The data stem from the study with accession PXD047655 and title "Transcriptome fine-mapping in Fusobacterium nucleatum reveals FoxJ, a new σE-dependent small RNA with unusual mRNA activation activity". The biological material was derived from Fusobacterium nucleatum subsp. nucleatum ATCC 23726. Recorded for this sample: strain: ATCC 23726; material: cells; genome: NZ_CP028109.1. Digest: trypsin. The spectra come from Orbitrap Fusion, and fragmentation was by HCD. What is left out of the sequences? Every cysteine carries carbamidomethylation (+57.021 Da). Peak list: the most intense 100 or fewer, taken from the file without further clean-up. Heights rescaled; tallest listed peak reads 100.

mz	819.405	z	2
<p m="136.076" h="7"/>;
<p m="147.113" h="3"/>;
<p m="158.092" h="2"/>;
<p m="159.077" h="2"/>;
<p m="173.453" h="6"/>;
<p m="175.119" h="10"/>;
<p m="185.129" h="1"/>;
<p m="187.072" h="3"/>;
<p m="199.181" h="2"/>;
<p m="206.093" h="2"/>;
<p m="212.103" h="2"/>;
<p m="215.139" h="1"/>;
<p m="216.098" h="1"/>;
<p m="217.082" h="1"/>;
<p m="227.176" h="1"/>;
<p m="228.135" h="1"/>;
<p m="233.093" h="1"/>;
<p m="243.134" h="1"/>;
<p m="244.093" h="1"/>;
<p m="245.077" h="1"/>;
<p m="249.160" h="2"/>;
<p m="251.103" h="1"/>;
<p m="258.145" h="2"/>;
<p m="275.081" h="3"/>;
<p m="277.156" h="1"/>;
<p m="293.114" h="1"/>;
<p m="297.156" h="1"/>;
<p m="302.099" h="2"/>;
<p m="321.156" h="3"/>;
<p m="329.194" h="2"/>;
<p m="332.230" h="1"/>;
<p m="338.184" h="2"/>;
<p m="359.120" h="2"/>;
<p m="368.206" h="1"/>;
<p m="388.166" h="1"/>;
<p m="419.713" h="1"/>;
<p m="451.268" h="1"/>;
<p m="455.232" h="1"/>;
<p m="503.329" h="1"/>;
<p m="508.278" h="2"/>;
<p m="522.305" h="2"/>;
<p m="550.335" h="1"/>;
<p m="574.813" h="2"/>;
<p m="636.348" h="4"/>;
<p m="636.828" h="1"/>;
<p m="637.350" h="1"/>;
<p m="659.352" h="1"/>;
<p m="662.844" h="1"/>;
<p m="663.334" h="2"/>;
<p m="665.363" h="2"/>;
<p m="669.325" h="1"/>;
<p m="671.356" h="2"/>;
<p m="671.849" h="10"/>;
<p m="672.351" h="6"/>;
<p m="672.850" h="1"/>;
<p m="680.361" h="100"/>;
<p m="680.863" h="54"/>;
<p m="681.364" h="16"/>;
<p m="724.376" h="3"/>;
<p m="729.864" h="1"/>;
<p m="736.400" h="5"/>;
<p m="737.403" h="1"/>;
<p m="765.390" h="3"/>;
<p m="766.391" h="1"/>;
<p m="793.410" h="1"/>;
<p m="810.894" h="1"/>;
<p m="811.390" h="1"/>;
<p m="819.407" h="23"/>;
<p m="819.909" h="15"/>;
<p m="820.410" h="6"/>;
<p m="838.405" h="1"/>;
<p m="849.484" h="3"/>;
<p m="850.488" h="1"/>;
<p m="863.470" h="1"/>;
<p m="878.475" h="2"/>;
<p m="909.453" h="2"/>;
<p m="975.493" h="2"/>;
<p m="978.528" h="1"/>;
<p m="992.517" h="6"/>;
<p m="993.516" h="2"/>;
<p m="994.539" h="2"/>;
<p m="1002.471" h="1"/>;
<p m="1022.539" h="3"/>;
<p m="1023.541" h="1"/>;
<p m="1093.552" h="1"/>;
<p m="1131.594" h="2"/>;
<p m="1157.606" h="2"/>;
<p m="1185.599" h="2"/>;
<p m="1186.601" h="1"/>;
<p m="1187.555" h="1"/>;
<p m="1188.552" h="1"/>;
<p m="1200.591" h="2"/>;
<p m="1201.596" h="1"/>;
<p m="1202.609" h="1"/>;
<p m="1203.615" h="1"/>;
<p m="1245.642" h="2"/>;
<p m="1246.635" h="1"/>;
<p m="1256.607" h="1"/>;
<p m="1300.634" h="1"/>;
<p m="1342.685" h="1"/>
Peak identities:
ion	m/z
immonium Y	136.076
y1-NH3	158.092
y1	175.119
internal AL	185.129
internal PN	212.103
internal LE-CO	215.139
internal EN-CO	216.098
internal NL	228.135
internal LE	243.134
internal EN	244.093
internal LY-CO	249.160
a2	251.103
internal LY	277.156
y2-NH3	321.156
y2	338.184
internal PNR	368.206
y3	451.268
y4	522.305
y9^2+	574.813
y5	636.348
y5 isotope	637.350
y11-H2O^2+	671.356
y11-NH3^2+	671.849
y11-NH3^2+ isotope	672.351
y11-NH3^2+ 2nd isotope	672.850
y11^2+	680.361
y11^2+ isotope	680.863
y11^2+ 2nd isotope	681.364
internal PNRNLE	724.376
y6	765.390
y6 isotope	766.391
precursor-NH3^2+	810.894
precursor-NH3^2+ isotope	811.390
precursor^2+	819.407
precursor^2+ isotope	819.909
precursor^2+ 2nd isotope	820.410
y7	878.475
y8-NH3	975.493
y8	992.517
y8 isotope	993.516
b8	1002.471
y9-NH3	1131.594
b10	1187.555
b10 isotope	1188.552
y10-NH3	1245.642
b11	1300.634
y11-NH3	1342.685
Best hit: YDPNRNLENALYR, probability 99%
PTMs: none; Formula: C71H108N22O23; Calculated mass: 1636.7958 Da; Share of listed intensity explained: 78%; Backbone bonds with an ion: 10 of 12; Protein: Penicillin-binding protein, 1A family (HMPREF0397_2079, D5RFU4); Species: Fusobacterium nucleatum; Neutral mass: 1636.795 Da